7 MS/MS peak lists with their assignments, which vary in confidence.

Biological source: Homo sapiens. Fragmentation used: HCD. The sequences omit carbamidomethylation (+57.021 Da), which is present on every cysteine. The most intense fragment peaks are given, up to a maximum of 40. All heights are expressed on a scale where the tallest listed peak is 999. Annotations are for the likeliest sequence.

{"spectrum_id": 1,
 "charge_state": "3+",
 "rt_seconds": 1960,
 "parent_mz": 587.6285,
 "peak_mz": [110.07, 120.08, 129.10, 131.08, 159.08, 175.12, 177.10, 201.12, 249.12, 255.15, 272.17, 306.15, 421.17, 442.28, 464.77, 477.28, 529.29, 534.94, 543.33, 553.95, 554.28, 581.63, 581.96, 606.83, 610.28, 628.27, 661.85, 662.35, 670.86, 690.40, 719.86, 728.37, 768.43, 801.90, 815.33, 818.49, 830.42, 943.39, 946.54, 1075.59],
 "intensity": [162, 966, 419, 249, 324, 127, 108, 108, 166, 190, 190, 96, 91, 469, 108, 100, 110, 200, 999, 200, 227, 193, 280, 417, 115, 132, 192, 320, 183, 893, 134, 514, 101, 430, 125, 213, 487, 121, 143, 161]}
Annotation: 175.12 is y1, 272.17 is y2, 442.28 is y4, 543.33 is y5, 690.40 is y6, 818.49 is y7, 946.54 is y8, 1075.59 is y9, 606.83 is y10 2+, 670.86 is y11 2+, 728.37 is y12 2+, 801.90 is y13 2+, 534.94 is y13 3+, 830.42 is y14 2+, 553.95 is y14 3+, 159.08 is b2, 306.15 is b3, 421.17 is b4, 815.33 is b7, 943.39 is b8, 255.15 is y2-NH3, 464.77 is y8-H2O 2+, 529.29 is y9-H2O 2+, 661.85 is y11-H2O 2+, 662.35 is y11-NH3 2+, 719.86 is y12-NH3 2+, 131.08 is a2, 581.63 is p-H2O 3+, 581.96 is p-NH3 3+, 249.12 is internal-FT, 110.07 is immonium H, 120.08 is immonium F, 554.28 is y14 3+ M+1
Proposed peptide: TGFDQHEQKFTGLPR
Assignment confidence: 99%
Error: -0.3 ppm
Protein's organism: Homo sapiens
Residues whose order the peaks leave open: G12-L13

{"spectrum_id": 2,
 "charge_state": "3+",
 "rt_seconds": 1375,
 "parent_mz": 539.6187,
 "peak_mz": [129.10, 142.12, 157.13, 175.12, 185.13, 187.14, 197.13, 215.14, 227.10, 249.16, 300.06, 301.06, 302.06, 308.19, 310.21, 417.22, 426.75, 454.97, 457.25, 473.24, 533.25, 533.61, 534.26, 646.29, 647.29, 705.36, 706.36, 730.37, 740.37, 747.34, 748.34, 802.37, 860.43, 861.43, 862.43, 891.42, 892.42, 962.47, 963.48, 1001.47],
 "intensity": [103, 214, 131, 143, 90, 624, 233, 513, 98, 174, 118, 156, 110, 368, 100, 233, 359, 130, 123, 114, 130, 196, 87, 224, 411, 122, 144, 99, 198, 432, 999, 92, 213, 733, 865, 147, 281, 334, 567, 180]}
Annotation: 175.12 is y1, 417.22 is y3, 646.29 is y5, 747.34 is y6, 860.43 is y7, 426.75 is b8-H2O 2+
Proposed peptide: GN(deam)KNKITITNDQNR
Assignment confidence: 55%
Next best: GNKN(deam)KITITNDQNR, 35%
Protein's organism: Homo sapiens

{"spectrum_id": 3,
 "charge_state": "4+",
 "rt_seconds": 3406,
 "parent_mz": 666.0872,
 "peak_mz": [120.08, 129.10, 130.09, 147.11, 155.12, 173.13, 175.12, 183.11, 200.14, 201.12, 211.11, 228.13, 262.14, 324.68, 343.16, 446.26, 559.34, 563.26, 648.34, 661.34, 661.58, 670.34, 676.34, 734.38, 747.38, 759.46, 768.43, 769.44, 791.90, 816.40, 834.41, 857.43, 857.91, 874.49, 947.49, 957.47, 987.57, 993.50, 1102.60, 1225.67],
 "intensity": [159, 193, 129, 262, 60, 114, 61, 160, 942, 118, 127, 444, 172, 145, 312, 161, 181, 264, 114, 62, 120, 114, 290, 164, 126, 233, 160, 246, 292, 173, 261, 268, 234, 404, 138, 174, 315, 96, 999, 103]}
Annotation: 147.11 is y1, 446.26 is y4, 559.34 is y5, 759.46 is y7, 874.49 is y8, 987.57 is y9, 1102.60 is y10, 129.10 is y1-H2O, 130.09 is y1-NH3, 343.16 is internal-NLD
Proposed peptide: DTSVVLSMDNNRNLDLDSIIAEVK
Assignment confidence: 90%
Error: -4.9 ppm
Residues whose order the peaks leave open: D1-L14, S18-I19, A21-V23

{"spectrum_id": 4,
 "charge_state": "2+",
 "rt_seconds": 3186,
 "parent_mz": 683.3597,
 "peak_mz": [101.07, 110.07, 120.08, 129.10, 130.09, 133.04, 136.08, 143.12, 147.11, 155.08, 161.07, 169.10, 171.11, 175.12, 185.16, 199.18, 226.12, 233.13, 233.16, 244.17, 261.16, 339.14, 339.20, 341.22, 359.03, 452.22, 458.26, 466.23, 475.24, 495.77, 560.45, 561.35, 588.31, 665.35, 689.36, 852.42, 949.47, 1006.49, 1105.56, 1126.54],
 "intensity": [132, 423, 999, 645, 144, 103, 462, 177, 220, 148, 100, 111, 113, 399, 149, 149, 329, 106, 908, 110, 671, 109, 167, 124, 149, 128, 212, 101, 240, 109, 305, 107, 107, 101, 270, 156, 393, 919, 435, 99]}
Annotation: 175.12 is y1, 588.31 is y5, 689.36 is y6, 852.42 is y7, 949.47 is y8, 475.24 is y8 2+, 1006.49 is y9, 1105.56 is y10, 261.16 is b2, 466.23 is y8-H2O 2+, 233.16 is a2, 155.08 is internal-GP, 101.07 is immonium Q, 120.08 is immonium F, 136.08 is immonium Y
Proposed peptide: FLVGPYTEQGVR
Assignment confidence: 99%
Error: -2.9 ppm
Protein's organism: Homo sapiens
Residues whose order the peaks leave open: F1-L2, E8-V11

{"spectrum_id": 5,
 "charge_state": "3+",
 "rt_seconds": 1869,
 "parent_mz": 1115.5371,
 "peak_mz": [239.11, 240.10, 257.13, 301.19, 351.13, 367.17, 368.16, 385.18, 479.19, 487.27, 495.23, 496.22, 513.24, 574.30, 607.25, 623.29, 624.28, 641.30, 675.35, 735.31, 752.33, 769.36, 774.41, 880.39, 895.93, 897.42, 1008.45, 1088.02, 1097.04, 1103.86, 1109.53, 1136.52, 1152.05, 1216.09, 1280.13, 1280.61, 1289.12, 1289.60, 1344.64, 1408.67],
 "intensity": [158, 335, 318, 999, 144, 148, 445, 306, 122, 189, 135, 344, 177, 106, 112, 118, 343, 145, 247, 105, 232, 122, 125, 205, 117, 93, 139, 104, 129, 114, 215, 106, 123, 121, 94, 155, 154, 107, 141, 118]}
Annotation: 301.19 is y3, 487.27 is y4, 574.30 is y5, 675.35 is y6, 774.41 is y7, 895.93 is y15-NH3 2+, 1088.02 is y18-NH3 2+, 1152.05 is y19-NH3 2+, 1216.09 is y20-NH3 2+, 1109.53 is p-H2O 3+, 385.18 is internal-QQQ, 513.24 is internal-QQQQ
Proposed peptide: KQQQQQQQQQQQQQQQQQQHVTSWPGK
Assignment confidence: 90%
Error: -7.8 ppm
Protein's organism: Homo sapiens
Residues whose order the peaks leave open: K1-H20, P25-K27

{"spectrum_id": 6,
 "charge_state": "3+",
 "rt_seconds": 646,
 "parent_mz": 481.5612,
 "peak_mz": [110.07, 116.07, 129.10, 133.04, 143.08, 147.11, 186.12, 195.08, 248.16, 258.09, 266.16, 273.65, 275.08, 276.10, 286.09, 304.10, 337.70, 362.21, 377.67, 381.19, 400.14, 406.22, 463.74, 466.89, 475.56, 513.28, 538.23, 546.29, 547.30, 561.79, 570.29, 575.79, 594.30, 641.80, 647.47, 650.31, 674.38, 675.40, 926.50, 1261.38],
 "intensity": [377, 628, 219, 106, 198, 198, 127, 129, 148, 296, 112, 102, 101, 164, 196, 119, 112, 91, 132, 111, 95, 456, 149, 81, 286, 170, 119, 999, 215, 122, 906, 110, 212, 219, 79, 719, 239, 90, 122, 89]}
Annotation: 147.11 is y1, 248.16 is y2, 362.21 is y3, 546.29 is y5, 273.65 is y5 2+, 674.38 is y6, 337.70 is y6 2+, 406.22 is y7 2+, 463.74 is y8 2+, 513.28 is y9 2+, 570.29 is y10 2+, 650.31 is y11 2+, 304.10 is b2, 129.10 is y1-H2O, 641.80 is y11-NH3 2+, 286.09 is b2-H2O, 400.14 is b3-H2O, 116.07 is a1, 276.10 is a2, 475.56 is p-H2O 3+, 266.16 is internal-HK, 275.08 is internal-CN, 110.07 is immonium H, 133.04 is immonium C(cam)
Proposed peptide: (ac)-TCNVDHKPSNTK
Assignment confidence: 99%
Error: -0.1 ppm
Residues whose order the peaks leave open: P8-S9

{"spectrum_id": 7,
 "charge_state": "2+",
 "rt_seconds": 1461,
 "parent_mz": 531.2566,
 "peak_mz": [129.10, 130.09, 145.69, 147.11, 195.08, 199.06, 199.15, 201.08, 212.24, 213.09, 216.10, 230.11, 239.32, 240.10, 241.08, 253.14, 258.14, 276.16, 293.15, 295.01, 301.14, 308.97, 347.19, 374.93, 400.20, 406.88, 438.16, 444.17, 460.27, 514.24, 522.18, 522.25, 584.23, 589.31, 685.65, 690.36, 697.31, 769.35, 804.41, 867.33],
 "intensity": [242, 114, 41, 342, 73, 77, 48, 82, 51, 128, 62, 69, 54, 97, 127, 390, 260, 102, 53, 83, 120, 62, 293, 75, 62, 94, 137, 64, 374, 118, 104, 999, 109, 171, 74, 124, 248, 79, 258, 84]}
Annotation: 147.11 is y1, 276.16 is y2, 347.19 is y3, 460.27 is y4, 589.31 is y5, 690.36 is y6, 804.41 is y7, 129.10 is y1-H2O, 130.09 is y1-NH3, 258.14 is y2-H2O, 240.10 is b2-H2O, 241.08 is b2-NH3, 584.23 is b5-H2O, 697.31 is b6-H2O, 230.11 is a2, 522.25 is p-H2O 2+, 201.08 is internal-AE, 216.10 is internal-NT
Proposed peptide: QENTELAEK
Assignment confidence: 99%
Error: -4.7 ppm
Protein's organism: Homo sapiens
Residues whose order the peaks leave open: Q1-E2